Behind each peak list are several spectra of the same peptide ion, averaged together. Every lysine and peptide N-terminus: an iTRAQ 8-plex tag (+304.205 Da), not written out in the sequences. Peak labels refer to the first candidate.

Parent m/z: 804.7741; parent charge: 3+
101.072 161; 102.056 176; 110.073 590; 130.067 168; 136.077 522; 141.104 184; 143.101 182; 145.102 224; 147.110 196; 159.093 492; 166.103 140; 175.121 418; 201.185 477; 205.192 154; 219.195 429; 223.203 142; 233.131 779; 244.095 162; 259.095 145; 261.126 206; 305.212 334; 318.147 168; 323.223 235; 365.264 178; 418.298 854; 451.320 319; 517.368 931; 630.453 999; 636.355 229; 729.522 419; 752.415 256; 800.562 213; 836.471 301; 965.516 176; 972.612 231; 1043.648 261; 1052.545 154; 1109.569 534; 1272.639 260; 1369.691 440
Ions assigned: 175.121 is y1; 636.355 is y5; 836.471 is y7; 965.516 is y8; 1052.545 is y9; 1109.569 is y10; 1272.639 is y11; 1369.691 is y12; 418.298 is b1; 517.368 is b2; 630.453 is b3; 729.522 is b4; 800.562 is b5; 972.612 is b7; 1043.648 is b8; 233.131 is internal PY-CO; 244.095 is internal AN[+0.9840]G; 261.126 is internal PY; 318.147 is internal PYG; 102.056 is imm(E); 136.077 is imm(Y); 305.212 is intact tag
Suggested sequence: IVIVAN[+0.9840]GAPYGSESLFNSLR
P(correct): 99%
Elemental formula: C102[13C]7H174N27[15N]O33
Monoisotopic mass: 2411.3003 Da
Explained intensity: 65%
Bond coverage: 14 of 19
Residues whose order the peaks leave open: N6-G7, S14-L15, F16-L19

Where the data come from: Species: Escherichia coli. Acquired with HCD fragmentation.